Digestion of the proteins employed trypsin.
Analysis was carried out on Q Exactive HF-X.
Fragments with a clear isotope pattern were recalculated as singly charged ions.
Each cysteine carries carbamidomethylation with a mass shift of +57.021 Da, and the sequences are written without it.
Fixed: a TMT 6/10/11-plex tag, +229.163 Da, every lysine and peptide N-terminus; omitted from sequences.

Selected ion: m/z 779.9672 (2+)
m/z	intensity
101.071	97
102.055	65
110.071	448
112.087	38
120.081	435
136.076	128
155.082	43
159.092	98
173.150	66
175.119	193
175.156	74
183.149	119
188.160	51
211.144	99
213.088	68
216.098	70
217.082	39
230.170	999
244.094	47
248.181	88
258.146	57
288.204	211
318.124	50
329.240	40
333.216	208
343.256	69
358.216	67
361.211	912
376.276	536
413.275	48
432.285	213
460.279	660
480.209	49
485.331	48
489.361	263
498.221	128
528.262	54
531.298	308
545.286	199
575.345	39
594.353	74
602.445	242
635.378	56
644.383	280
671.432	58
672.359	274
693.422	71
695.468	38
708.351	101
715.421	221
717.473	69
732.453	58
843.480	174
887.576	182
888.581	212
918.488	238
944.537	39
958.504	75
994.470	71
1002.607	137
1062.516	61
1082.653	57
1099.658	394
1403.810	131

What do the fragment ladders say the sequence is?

The neutral mass of the precursor (m/z 779.9672, 2+) is 1557.920 Da.

y ions, from the C-terminus, starting at water plus a proton (19.018):
y1 376.276: +357.258 = K(+229.16)
y2 489.361: +113.085 = L/I
y3 602.445: +113.084 = L/I
y4 717.473: +115.028 = D
y6 887.576: +170.103 = a gap (could be A + V, or G + L/I, in either order)
y7 1002.607: +115.031 = maybe D
y8 1099.658: +97.051 = P
Intact peptide (MH+) less the final y ion: 459.27 = a gap (could be E + T, or M + V, after taking off the terminal +229.16, in either order)

b series | from N-terminus | start H+ (1.007):
b1 361.211: +360.204 = M with the terminal +229.16
b2 460.279: +99.068 = V
b4 672.359: +212.080 = a gap (could be D + P, in either order)

Result: MVP[115.031 Da][170.103 Da]DLLK, incomplete where a mass is shown. Mass does not tell L from I, so L stands for either.

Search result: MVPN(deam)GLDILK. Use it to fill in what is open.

N(deam) weighs 115.027, for the gap of 115.031.
GL weighs 170.106, for the gap of 170.103.
The whole peptide comes to 1557.921 Da, against 1557.920 measured.

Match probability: 0.99
Fragment assignments: 230.170 whole tag, 361.211 b1, 460.279 b2, 376.276 y1, 1099.658 y8, 672.359 b4, 489.361 y2, 602.445 y3, 432.285 a2, 333.216 a1, 887.576 y6, 1002.607 y7, 498.221 internal-PN(deam)GLD, 717.473 y4